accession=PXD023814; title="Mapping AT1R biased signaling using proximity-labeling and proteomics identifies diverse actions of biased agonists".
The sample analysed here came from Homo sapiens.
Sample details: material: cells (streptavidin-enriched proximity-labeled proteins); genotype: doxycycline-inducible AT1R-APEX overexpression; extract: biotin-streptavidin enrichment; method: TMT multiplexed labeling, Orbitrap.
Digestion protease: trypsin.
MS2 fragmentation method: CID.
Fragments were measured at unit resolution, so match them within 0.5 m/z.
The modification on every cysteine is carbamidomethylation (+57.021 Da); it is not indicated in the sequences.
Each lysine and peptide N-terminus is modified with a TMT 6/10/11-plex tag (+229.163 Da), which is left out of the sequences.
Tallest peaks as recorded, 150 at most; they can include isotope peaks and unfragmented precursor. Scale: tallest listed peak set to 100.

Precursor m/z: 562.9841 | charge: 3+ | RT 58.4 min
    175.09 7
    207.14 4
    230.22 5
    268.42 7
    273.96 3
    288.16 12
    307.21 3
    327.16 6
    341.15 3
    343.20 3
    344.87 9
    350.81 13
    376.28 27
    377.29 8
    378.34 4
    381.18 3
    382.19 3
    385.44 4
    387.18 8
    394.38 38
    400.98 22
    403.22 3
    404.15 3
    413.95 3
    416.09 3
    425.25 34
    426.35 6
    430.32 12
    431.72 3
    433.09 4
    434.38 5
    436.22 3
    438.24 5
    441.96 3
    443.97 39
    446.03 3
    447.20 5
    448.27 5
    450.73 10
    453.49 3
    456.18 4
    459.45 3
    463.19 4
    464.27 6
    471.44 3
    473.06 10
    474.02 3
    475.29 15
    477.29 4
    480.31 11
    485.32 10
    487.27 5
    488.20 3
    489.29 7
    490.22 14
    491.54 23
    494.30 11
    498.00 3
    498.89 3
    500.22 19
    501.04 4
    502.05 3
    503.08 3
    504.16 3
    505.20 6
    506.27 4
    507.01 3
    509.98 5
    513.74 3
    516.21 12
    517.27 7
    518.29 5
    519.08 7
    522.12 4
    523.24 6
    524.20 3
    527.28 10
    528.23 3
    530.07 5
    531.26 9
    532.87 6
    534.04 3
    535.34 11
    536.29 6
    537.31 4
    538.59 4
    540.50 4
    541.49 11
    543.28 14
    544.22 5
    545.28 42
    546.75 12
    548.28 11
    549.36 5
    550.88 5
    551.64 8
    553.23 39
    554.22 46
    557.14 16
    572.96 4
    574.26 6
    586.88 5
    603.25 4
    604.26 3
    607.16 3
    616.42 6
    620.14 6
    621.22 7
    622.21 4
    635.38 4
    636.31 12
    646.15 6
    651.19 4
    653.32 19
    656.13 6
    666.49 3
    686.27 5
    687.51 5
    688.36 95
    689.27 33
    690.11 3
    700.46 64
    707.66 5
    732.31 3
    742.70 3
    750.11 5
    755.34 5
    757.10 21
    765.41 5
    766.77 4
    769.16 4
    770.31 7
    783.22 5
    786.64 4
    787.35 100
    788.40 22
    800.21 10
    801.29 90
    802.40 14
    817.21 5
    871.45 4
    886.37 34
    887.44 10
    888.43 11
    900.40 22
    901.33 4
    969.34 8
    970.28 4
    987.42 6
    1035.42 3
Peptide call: SIEEIVSFQHLR (99%)
Modified residues: only the fixed ones
Chemical formula: C73[13C]4H124N19[15N]O22
Calculated monoisotopic mass: 1685.9304 Da
Precursor mass error: +0.1 ppm
Bond coverage: 9 of 11
From protein: Volume-regulated anion channel subunit LRRC8C (LRRC8C, Q8TDW0)
Protein positions: 626-637
Species: Homo sapiens
Precursor neutral mass: 1685.930 Da
Residues whose order the peaks leave open: S1-I2
Peak annotations: 175.09 is y1, 288.16 is y2, 425.25 is y3, 553.23 is y4, 350.81 is y5^2, 787.35 is y6, 394.38 is y6^2, 886.37 is y7, 443.97 is y7^2, 500.22 is y8^2, 430.32 is b2, 688.36 is b4, 801.29 is b5, 900.40 is b6, 450.73 is b6^2, 987.42 is b7, 494.30 is b7^2, 757.10 is b11^2, 485.32 is b7-18^2, 531.26 is a3, 700.46 is y5 or b10^2, 557.14 is p-18^3, 426.35 is y3 isotope, 689.27 is b4 isotope, 788.40 is y6 isotope, 802.40 is b5 isotope, 887.44 is y7 isotope, 901.33 is b6 isotope